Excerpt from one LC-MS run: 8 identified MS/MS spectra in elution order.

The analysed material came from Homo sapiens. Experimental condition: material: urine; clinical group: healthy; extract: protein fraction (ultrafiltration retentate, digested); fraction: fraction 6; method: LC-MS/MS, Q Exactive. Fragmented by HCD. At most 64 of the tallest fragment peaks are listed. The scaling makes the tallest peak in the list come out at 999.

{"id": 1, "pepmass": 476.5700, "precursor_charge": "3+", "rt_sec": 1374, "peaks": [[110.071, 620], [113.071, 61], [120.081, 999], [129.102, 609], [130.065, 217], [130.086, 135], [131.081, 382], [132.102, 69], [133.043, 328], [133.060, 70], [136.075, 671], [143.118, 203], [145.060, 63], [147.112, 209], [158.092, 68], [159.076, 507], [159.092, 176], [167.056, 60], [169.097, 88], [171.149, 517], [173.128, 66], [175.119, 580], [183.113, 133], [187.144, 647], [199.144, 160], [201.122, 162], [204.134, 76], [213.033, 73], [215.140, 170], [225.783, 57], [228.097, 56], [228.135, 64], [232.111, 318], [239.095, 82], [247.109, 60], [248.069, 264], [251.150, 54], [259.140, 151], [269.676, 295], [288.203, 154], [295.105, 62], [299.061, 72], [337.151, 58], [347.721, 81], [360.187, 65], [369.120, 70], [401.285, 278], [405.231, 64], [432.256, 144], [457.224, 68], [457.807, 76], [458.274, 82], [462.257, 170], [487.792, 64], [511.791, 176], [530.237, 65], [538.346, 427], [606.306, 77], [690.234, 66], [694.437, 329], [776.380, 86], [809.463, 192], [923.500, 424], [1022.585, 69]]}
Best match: TGSC[Carbamidomethyl]VNDGVHIIR (0.90)
Chemical formula: C58H98N20O20S
Matched intensity: 40%
Cleavages seen: 9 of 12
Protein match: Cubilin (CUBN, O60494)
Labelled peaks: 110.071 [imm. H], 131.081 [a2], 133.043 [imm. C(cam)], 158.092 [y1-NH3], 159.076 [b2], 175.119 [y1], 228.097 [b3-H2O], 269.676 [y4^2+], 288.203 [y2], 347.721 [y6^2+], 401.285 [y3], 405.231 [y7^2+], 462.257 [y8^2+], 511.791 [y9^2+], 538.346 [y4], 694.437 [y6], 809.463 [y7], 923.500 [y8]

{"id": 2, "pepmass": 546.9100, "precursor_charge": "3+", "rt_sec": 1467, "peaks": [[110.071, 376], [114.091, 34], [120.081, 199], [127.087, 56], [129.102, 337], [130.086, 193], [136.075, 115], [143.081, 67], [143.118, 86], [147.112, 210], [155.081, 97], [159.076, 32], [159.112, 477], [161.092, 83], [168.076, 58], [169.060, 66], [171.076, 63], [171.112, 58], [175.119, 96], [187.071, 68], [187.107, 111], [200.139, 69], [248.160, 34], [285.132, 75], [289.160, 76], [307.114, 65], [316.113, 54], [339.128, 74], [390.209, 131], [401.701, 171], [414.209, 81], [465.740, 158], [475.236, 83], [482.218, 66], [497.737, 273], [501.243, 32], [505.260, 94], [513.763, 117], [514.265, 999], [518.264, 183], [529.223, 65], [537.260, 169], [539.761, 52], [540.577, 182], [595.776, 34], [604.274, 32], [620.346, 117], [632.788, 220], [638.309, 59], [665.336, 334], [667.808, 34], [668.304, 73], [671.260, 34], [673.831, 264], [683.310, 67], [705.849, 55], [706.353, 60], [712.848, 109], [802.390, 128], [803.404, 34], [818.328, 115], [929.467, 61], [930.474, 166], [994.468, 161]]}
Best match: Q[Deamidated]GSTGEEFHFQTGGR (0.90); or QGSTGEEFHFQTGGR selected as M+1 (0.10)
Chemical formula: C69H99N21O26
Matched intensity: 29%
Cleavages seen: 12 of 14
Protein match: Fibroblast growth factor-binding protein 2 (FGFBP2, Q9BYJ0)
Labelled peaks for the leading candidate: 110.071 [imm. H], 120.081 [imm. F], 159.076 [a2], 169.060 [b2-H2O], 175.119 [y1], 187.071 [b2], 289.160 [y3], 316.113 [GEE internal], 390.209 [y4], 401.701 [y7^2+], 475.236 [y8^2+], 501.243 [y5-NH3], 518.264 [y5], 539.761 [y9^2+], 604.274 [y10^2+], 632.788 [y11^2+], 665.336 [y6], 683.310 [y12^2+], 802.390 [y7]

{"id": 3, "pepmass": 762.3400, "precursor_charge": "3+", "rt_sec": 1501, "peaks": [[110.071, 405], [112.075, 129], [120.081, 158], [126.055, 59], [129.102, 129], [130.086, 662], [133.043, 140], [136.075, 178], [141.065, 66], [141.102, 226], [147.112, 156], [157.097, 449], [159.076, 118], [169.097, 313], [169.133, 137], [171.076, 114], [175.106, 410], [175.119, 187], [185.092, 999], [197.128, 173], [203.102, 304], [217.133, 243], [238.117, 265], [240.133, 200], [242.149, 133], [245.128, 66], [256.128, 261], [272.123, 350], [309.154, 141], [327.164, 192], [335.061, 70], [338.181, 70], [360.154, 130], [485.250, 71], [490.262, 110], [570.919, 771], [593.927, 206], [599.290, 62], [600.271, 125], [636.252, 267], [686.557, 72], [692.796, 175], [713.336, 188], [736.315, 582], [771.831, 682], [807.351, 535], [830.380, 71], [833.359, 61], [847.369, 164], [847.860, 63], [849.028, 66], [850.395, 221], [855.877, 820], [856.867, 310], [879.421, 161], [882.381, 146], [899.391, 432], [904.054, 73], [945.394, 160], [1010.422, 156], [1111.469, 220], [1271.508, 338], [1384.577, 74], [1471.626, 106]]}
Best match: [Acetyl]-SRTTSPAASIC[Carbamidomethyl]TC[Carbamidomethyl]HNNFYR (0.90)
Chemical formula: C94H145N31O32S2
Matched intensity: 67%
Cleavages seen: 15 of 18
Protein match: Ephrin type-B receptor 3 (EPHB3, P54753)
Labelled peaks: 110.071 [imm. H], 120.081 [imm. F], 133.043 [imm. C(cam)], 136.075 [imm. Y], 141.065 [AS-H2O internal], 141.102 [PA-CO internal], 157.097 [SP-CO internal], 159.076 [AS internal], 169.097 [PA internal], 175.106 [TT-CO internal], 175.119 [y1], 185.092 [SP internal], 203.102 [TT internal], 238.117 [SPA-H2O internal], 240.133 [PAA internal], 256.128 [SPA internal], 327.164 [SPAA internal], 338.181 [y2], 485.250 [y3], 599.290 [y4], 636.252 [y9^2+], 692.796 [y10^2+], 713.336 [y5], 736.315 [y11^2+], 771.831 [y12^2+], 807.351 [y13^2+], 833.359 [y6-NH3], 847.369 [y14-NH3^2+], 850.395 [y6], 855.877 [y14^2+], 899.391 [y15^2+], 1010.422 [y7], 1111.469 [y8], 1271.508 [y9], 1384.577 [y10], 1471.626 [y11]

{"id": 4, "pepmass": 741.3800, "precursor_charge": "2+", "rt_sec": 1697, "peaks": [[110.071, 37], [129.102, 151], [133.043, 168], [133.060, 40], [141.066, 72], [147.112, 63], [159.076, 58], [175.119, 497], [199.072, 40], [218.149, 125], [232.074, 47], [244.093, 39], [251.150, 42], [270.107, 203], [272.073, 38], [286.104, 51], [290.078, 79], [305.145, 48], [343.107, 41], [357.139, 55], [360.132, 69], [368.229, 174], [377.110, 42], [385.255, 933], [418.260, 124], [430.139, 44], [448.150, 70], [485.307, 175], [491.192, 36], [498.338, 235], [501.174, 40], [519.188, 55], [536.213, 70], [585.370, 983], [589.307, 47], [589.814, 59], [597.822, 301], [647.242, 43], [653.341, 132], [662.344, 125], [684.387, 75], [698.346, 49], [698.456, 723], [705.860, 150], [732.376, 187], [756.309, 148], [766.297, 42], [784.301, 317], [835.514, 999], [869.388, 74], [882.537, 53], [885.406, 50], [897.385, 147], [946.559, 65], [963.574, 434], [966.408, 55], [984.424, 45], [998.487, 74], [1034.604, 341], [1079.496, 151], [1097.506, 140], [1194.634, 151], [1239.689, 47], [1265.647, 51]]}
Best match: ASEC[Carbamidomethyl]AQHLSLPLR (0.99)
Chemical formula: C62H104N20O20S
Matched intensity: 86%
Cleavages seen: 11 of 12
Protein match: Peptidoglycan recognition protein 1 (PGLYRP1, O75594)
Labelled peaks: 110.071 [imm. H], 133.043 [imm. C(cam)], 141.066 [b2-H2O], 159.076 [b2], 175.119 [y1], 232.074 [C[Carbamidomethyl]A internal], 251.150 [HL internal], 270.107 [b3-H2O], 290.078 [EC[Carbamidomethyl] internal], 360.132 [C[Carbamidomethyl]AQ internal], 368.229 [y3-NH3], 377.110 [SEC[Carbamidomethyl] internal], 385.255 [y3], 418.260 [y7^2+], 430.139 [b4-H2O], 448.150 [b4], 491.192 [a5], 498.338 [y4], 501.174 [b5-H2O], 519.188 [b5], 585.370 [y5], 589.307 [y10-NH3^2+], 589.814 [y10-NH3^2+ isotope], 597.822 [y10^2+], 647.242 [b6], 653.341 [y11-H2O^2+], 662.344 [y11^2+], 698.456 [y6], 705.860 [y12^2+], 732.376 [precursor-H2O^2+], 756.309 [a7], 766.297 [b7-H2O], 784.301 [b7], 835.514 [y7], 869.388 [a8], 897.385 [b8], 963.574 [y8], 966.408 [b9-H2O], 984.424 [b9], 1034.604 [y9], 1079.496 [b10-H2O], 1097.506 [b10], 1194.634 [y10]
Probably co-isolated: DQDEIQRLPGLAK [z=2] - 147.112 [y1], 218.149 [y2], 244.093 [b2], 485.307 [y5], 885.406 [b7], 998.487 [b8], 1265.647 [b11]

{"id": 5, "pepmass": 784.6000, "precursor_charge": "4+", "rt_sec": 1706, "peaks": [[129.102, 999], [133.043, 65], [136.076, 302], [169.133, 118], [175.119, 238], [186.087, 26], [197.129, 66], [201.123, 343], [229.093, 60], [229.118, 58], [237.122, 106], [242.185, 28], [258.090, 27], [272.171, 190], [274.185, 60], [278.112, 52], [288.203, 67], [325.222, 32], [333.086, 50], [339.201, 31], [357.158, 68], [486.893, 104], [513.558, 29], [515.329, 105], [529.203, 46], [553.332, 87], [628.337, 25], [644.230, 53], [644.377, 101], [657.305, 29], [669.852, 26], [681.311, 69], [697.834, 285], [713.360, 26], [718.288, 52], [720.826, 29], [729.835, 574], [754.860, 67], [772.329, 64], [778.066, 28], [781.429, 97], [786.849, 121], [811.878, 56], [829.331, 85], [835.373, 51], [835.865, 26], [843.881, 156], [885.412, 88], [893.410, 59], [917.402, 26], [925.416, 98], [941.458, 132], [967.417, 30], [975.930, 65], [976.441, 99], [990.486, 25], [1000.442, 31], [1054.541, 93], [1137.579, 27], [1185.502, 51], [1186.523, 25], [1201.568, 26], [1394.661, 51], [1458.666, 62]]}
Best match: DLKPVC[Carbamidomethyl]GDDGQTYNNPC[Carbamidomethyl]M[Oxidation]LC[Carbamidomethyl]HENLIR (0.99)
Chemical formula: C128H203N39O45S4
Matched intensity: 70%
Cleavages seen: 19 of 25
Protein match: Serine protease inhibitor Kazal-type 5 (SPINK5, Q9NQ38)
Labelled peaks: 133.043 [imm. C(cam)], 136.076 [imm. Y], 169.133 [PV-CO internal], 175.119 [y1], 186.087 [GQ internal], 197.129 [PV internal], 201.123 [a2], 229.093 [NN internal], 229.118 [b2], 242.185 [LK internal], 258.090 [PC[Carbamidomethyl] internal], 278.112 [YN internal], 288.203 [y2], 325.222 [KPV internal], 333.086 [C[Carbamidomethyl]GD internal], 339.201 [b3-H2O], 357.158 [PVC[Carbamidomethyl] internal], 486.893 [y11^3+], 515.329 [y4], 529.203 [PVC[Carbamidomethyl]GD internal], 553.332 [b5], 644.230 [PVC[Carbamidomethyl]GDD internal], 644.377 [y5], 681.311 [y10^2+], 697.834 [y11-CH4SO^2+], 713.360 [b6], 720.826 [y11-H2O^2+], 729.835 [y11^2+], 754.860 [y12-CH4SO^2+], 781.429 [y6], 786.849 [y12^2+], 811.878 [y13-CH4SO^2+], 835.373 [y13-NH3^2+], 843.881 [y13^2+], 885.412 [b8], 893.410 [y14-CH4SO^2+], 925.416 [y14^2+], 941.458 [y7], 967.417 [y15-NH3^2+], 975.930 [y15^2+], 1000.442 [b9], 1054.541 [y8], 1137.579 [y9-CH4SO], 1185.502 [b11], 1201.568 [y9], 1394.661 [y11-CH4SO], 1458.666 [y11]

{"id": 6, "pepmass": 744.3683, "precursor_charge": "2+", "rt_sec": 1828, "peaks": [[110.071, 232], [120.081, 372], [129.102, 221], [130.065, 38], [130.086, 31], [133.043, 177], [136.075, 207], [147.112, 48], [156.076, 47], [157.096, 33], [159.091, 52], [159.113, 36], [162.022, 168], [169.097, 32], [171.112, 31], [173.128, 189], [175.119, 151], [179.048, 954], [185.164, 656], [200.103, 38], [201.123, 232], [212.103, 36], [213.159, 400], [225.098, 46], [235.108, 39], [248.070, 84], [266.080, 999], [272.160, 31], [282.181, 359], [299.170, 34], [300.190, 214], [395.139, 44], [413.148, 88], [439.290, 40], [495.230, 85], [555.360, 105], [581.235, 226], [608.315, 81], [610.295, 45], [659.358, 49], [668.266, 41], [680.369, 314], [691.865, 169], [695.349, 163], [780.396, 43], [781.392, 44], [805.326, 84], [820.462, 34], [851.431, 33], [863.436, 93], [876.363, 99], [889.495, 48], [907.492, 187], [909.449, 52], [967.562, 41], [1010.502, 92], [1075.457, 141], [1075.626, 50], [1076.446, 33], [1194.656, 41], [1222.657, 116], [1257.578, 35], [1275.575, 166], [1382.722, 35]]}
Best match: VLSIAQAHSPAFSC[Carbamidomethyl] (0.99)
Chemical formula: C65H102N18O20S
Matched intensity: 70%
Cleavages seen: 10 of 13
Protein match: Monocyte differentiation antigen CD14 (CD14, P08571)
Labelled peaks: 110.071 [imm. H], 120.081 [imm. F], 133.043 [imm. C(cam)], 169.097 [PA internal], 173.128 [LS-CO internal], 179.048 [y1], 185.164 [a2], 200.103 [AQ internal], 201.123 [LS internal], 213.159 [b2], 225.098 [HS internal], 235.108 [FS internal], 248.070 [y2-H2O], 266.080 [y2], 272.160 [SIA internal], 282.181 [b3-H2O], 300.190 [b3], 395.139 [y3-H2O], 413.148 [y3], 581.235 [y5], 668.266 [y6], 805.326 [y7], 820.462 [b8], 876.363 [y8], 889.495 [b9-H2O], 907.492 [b9], 1075.457 [y10], 1194.656 [a12], 1222.657 [b12], 1257.578 [y12-H2O], 1275.575 [y12]

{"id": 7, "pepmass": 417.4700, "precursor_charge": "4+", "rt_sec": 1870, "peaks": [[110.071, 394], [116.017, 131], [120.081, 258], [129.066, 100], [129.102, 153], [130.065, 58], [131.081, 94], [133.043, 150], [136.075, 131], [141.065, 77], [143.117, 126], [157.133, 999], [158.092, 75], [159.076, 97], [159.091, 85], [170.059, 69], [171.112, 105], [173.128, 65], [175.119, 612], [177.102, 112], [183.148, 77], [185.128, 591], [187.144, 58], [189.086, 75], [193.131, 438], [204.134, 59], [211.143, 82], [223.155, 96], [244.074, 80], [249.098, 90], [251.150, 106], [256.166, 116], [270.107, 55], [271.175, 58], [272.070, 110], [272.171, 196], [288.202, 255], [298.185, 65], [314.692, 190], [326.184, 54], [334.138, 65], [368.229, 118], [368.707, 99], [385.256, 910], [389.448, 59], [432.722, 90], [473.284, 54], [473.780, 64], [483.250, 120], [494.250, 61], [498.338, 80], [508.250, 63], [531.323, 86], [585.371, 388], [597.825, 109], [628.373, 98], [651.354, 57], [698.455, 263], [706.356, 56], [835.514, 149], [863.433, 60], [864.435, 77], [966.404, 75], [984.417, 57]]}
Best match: ALASEC[Carbamidomethyl]AQ[Deamidated]HLSLPLR (0.90); or ALASEC[Carbamidomethyl]AQHLSLPLR selected as M+1 (0.05)
Chemical formula: C71H119N21O23S
Matched intensity: 63%
Cleavages seen: 9 of 14
Protein match: Peptidoglycan recognition protein 1 (PGLYRP1, O75594)
Labelled peaks for the leading candidate: 110.071 [imm. H], 131.081 [AS-CO internal], 133.043 [imm. C(cam)], 141.065 [AS-H2O internal], 157.133 [a2], 158.092 [y1-NH3], 159.076 [AS internal], 175.119 [y1], 183.148 [LP-CO internal], 185.128 [b2], 193.131 [y3^2+], 211.143 [LP internal], 223.155 [HL-CO internal], 251.150 [HL internal], 256.166 [b3], 271.175 [y2-NH3], 288.202 [y2], 368.229 [y3-NH3], 385.256 [y3], 473.780 [y8-H2O^2+], 498.338 [y4], 585.371 [y5], 698.455 [y6], 706.356 [y12^2+], 835.514 [y7]

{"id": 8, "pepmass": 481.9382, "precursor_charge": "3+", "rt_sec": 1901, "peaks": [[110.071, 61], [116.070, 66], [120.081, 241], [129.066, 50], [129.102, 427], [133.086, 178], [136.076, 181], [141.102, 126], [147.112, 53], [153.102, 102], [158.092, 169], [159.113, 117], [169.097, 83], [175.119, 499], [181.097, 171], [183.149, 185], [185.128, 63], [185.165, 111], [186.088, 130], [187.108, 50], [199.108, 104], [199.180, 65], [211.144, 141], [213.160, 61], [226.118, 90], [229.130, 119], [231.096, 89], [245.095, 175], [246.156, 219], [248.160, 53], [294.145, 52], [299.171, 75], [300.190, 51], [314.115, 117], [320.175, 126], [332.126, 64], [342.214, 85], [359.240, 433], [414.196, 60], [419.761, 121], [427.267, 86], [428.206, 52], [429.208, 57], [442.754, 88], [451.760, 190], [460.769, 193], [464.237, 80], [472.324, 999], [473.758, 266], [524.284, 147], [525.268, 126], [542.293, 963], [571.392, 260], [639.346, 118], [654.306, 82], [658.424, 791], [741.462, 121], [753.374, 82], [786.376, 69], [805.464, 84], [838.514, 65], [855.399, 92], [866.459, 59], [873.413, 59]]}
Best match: KNALDPM[Oxidation]SVLLAR (0.99)
Chemical formula: C62H110N18O19S
Matched intensity: 70%
Cleavages seen: 9 of 12
Protein match: Lysosomal Pro-X carboxypeptidase (PRCP, P42785)
Labelled peaks: 158.092 [y1-NH3], 159.113 [SV-CO internal], 169.097 [SV-H2O internal], 175.119 [y1], 185.128 [AL internal], 185.165 [VL-CO internal], 186.088 [NA internal], 187.108 [SV internal], 213.160 [VL internal], 226.118 [b2-NH3], 229.130 [y2-NH3], 245.095 [PM[Oxidation] internal], 246.156 [y2], 299.171 [NAL internal], 300.190 [SVL internal], 314.115 [PM[Oxidation]S-H2O internal], 320.175 [b6^2+], 332.126 [PM[Oxidation]S internal], 342.214 [y3-NH3], 359.240 [y3], 414.196 [NALD internal], 419.761 [y8-CH4SO^2+], 427.267 [b4], 428.206 [b8-H2O^2+], 442.754 [y8-H2O^2+], 451.760 [y8^2+], 472.324 [y4], 524.284 [b5-H2O], 525.268 [b5-NH3], 542.293 [b5], 571.392 [y5], 639.346 [b6], 658.424 [y6], 741.462 [y7-CH4SO], 786.376 [b7], 805.464 [y7], 838.514 [y8-CH4SO], 855.399 [b8-H2O], 873.413 [b8]